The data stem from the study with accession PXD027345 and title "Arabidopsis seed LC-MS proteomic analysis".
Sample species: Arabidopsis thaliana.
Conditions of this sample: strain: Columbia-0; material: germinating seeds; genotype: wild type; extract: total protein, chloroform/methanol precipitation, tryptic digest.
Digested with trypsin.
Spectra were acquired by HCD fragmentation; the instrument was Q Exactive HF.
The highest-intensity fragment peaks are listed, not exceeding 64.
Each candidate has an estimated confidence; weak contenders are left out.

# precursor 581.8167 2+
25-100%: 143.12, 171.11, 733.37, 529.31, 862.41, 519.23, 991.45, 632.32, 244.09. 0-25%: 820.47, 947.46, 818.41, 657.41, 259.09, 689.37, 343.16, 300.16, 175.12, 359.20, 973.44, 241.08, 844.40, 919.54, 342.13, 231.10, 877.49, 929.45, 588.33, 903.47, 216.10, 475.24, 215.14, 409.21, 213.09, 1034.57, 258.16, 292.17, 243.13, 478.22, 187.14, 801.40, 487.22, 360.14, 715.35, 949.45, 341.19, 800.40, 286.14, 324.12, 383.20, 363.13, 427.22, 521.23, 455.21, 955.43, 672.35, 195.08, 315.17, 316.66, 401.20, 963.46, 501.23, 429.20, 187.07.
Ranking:
1. [Carbamidomethyl]-ADVYKPSLGR [75%]
Measured neutral mass: 1161.619 Da
Assigned peaks:
175.12: y1
216.10: a2
244.09: b2
315.17: a3
343.16: b3
529.31: y5
657.41: y6
800.40: b7-H2O
818.41: b7
820.47: y7
919.54: y8
1034.57: y9